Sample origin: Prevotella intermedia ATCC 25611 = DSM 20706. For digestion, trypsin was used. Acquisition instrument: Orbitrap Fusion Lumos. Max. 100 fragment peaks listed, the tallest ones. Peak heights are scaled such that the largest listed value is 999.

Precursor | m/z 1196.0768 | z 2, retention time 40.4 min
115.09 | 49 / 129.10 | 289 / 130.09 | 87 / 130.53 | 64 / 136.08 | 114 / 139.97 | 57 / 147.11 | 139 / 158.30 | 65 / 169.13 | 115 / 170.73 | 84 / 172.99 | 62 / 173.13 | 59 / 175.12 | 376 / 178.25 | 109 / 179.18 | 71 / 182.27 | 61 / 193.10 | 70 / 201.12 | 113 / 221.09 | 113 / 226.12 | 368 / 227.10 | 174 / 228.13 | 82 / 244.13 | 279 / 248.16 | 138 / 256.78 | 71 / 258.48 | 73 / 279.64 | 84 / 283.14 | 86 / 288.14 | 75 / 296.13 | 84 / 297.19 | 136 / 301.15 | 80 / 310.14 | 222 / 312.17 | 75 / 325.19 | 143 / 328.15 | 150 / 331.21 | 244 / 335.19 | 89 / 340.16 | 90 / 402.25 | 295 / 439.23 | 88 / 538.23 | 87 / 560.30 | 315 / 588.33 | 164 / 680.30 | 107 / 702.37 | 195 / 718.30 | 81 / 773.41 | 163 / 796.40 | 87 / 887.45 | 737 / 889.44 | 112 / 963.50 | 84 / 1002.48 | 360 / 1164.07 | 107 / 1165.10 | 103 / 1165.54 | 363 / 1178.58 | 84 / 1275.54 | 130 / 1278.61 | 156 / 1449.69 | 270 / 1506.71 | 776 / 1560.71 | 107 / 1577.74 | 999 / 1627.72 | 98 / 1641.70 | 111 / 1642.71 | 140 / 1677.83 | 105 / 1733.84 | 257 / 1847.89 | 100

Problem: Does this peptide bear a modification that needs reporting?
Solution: None.

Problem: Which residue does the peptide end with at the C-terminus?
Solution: R, arginine.

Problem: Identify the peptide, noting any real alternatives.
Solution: AATVNSNGVAGGNLYDNANWAGVR, probability 0.99

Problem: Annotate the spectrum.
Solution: y15 at 1577.74 | y14 at 1506.71 | y8 at 887.45 | y1 at 175.12 | b3-18 at 226.12 | y10 at 1165.54 | y9 at 1002.48 | y4 at 402.25 | b3 at 244.13 | y13 at 1449.69 | y17 at 1733.84 | y3 at 331.21 | y6 at 702.37 | y5 at 588.33 | y7 at 773.41 | b4-18 at 325.19 | imm(Y) at 136.08 | internal TV at 201.12 | y15-17 at 1560.71 | y18 at 1847.89 | b5-18 at 439.23 | b9-18 at 796.40 | internal VNS-18 at 283.14 | internal NL at 228.13 | internal VNS at 301.15 | internal TV-28 at 173.13 | a2 at 115.09

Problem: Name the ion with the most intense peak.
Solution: m/z 1577.74 is y15: the last 15 residues (AGGNLYDNANWAGVR), charge 1+.

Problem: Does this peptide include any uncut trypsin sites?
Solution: No, none.

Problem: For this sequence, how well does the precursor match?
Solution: m/z (calc) = 1196.0754; error = +1.1 ppm.